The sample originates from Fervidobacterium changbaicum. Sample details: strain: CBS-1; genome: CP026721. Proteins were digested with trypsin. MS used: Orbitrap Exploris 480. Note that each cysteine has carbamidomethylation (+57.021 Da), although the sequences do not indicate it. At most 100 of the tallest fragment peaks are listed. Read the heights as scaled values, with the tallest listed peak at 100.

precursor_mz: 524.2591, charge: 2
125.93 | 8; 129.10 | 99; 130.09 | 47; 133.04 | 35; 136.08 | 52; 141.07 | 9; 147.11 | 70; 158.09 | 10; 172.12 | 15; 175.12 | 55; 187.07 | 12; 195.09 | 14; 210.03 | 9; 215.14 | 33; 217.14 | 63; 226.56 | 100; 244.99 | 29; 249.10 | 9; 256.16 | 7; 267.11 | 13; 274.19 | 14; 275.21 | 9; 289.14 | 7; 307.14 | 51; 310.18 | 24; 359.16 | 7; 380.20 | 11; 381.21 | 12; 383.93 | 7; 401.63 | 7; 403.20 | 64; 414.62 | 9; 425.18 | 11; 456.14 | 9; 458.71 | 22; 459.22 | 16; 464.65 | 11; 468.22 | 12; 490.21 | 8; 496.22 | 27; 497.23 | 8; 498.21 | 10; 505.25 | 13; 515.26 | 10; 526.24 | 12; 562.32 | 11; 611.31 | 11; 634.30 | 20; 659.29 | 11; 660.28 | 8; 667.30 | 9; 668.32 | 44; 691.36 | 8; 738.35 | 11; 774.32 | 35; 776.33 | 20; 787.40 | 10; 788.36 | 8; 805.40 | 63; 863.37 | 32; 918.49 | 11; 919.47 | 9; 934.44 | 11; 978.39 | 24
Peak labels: 147.11 y1 +K; 310.18 y2 +Y; 611.31 y5 +TEA; 668.32 y6 +G; 805.40 y7 +H; 403.20 y7++; 934.44 y8 +E; 380.20 b3 +IEH; 667.30 b6 +GTE; 738.35 b7 +A; 129.10 y1-H2O; 130.09 y1-NH3; 788.36 y7-NH3; 458.71 y8-H2O++; 215.14 a2; 515.26 prec-H2O++; 425.18 int EHGT; 136.08 imm(Y)
Shortlist:
#1 IEHGTEAYK, probability 99%
Formula: C46H70N12O16
Theoretical neutral mass: 1046.5033 Da
Error: +0.4 ppm
Matched intensity: 42%
Bond coverage: 7 of 8
Protein match: Amidohydrolase (CBS1_09760, A0ABX5QU55)
Observed mass: 1046.504 Da
Order not shown by the fragments: T5-E6